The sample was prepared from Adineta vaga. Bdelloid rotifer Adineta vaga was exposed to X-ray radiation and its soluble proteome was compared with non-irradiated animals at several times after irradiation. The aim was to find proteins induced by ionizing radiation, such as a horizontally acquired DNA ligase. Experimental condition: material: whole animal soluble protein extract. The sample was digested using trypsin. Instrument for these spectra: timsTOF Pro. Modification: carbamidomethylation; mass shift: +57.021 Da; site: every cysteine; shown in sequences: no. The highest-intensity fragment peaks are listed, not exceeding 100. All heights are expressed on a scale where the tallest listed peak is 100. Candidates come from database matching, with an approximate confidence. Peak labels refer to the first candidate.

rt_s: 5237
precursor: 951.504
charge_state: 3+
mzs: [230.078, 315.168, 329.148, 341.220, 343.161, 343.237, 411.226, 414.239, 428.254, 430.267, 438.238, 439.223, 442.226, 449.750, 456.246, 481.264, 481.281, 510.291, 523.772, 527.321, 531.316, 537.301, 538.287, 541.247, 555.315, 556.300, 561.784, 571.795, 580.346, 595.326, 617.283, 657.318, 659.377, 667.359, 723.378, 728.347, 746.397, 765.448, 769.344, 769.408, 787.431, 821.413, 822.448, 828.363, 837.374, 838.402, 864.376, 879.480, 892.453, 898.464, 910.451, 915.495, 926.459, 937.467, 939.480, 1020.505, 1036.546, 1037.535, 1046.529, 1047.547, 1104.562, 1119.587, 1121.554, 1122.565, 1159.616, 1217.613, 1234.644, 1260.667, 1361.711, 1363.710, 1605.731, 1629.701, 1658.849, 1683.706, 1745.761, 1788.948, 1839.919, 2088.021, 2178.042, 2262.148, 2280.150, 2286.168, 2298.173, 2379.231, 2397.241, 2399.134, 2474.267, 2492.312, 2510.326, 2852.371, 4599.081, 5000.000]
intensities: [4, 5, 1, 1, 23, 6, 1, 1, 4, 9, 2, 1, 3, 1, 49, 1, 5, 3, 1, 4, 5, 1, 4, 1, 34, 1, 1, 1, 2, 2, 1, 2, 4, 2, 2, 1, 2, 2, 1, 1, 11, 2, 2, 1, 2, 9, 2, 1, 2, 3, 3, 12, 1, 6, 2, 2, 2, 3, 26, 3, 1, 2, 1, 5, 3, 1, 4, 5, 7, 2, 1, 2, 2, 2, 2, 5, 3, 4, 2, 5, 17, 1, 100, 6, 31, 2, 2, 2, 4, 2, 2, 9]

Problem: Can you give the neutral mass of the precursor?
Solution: 2851.490 Da, which is the difference m/z − 1.00728 multiplied by 3.

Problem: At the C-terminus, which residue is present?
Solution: Lysine, written K.

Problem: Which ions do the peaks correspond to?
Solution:
343.237  y3
430.267  y4
531.316  y5
659.377  y6
787.431  y7
915.495  y8
1046.529  y9
523.772  y9^2+
1159.616  y10
1260.667  y11
1361.711  y12
2088.021  y19
2298.173  y21
2397.241  y22
2510.326  y23
230.078  b2
343.161  b3
456.246  b4
555.315  b5
765.448  b7
879.480  b8
898.464  y8-NH3
571.795  y10-NH3^2+
2280.150  y21-H2O
2379.231  y22-H2O
2492.312  y23-H2O
438.238  b4-H2O
439.223  b4-NH3
537.301  b5-H2O
538.287  b5-NH3
1788.948  b17-H2O
315.168  a3
428.254  a4
527.321  a5
341.220  int. NLI
481.281  int. PINGV

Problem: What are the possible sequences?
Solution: DNLIVPINGVNQDVTTIMQQQTSPVK (near certain, 99%)